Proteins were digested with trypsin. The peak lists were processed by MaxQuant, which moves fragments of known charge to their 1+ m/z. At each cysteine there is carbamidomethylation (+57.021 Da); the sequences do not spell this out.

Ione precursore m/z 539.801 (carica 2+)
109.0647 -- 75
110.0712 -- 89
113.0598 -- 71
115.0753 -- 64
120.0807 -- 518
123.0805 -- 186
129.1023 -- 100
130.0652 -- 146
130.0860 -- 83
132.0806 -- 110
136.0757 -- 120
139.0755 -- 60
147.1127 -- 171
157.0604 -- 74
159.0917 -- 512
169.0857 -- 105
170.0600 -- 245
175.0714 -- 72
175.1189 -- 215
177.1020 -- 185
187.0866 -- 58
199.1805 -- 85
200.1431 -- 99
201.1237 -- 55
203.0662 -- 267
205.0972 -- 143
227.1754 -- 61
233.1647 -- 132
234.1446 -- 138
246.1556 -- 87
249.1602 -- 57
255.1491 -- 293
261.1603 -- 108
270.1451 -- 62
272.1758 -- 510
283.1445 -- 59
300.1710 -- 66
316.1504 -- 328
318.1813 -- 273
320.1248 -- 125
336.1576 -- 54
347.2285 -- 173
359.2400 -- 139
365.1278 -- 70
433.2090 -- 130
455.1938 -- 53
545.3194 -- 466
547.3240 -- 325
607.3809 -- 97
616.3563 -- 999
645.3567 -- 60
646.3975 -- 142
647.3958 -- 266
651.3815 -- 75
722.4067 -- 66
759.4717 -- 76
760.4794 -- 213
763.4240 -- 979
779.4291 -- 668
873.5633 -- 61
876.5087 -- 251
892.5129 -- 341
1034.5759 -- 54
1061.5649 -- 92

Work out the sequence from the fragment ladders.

Precursor: m/z 539.801; charge: 2+; neutral mass: 1077.587 Da.

y-ion ladder, read starting at the C-terminus, from H2O plus a proton (19.018):
y1 147.1127: +128.0949 = K
y2 234.1446: +87.0319 = S
y3 347.2285: +113.0839 = L/I
y5 607.3809: +260.1524 = a gap that fits F + L/I (order open)
y6 722.4067: +115.0258 = D
y7 779.4291: +57.0224 = G
y8 892.5129: +113.0838 = L/I
Beyond the last y ion, up to the whole peptide (MH+): 186.08 = W

That gives WLGD<gap 260.1524>LSK; these steps do not settle the rest. L = Leu or Ile.

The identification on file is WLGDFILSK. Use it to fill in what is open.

260.1524 Da is FI, whose residues add up to 260.152.
Total: 1077.586 Da calculated, 1077.587 Da from the precursor.

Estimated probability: 0.99
Ion assignments: {"120.08": "imm(F)", "129.10": "y1-H2O", "130.09": "y1-NH3", "147.11": "y1", "159.09": "imm(W)", "234.14": "y2", "272.18": "a2", "300.17": "b2", "320.12": "internal GDF", "347.23": "y3", "433.21": "internal LGDF", "607.38": "y5", "722.41": "y6", "779.43": "y7", "892.51": "y8"}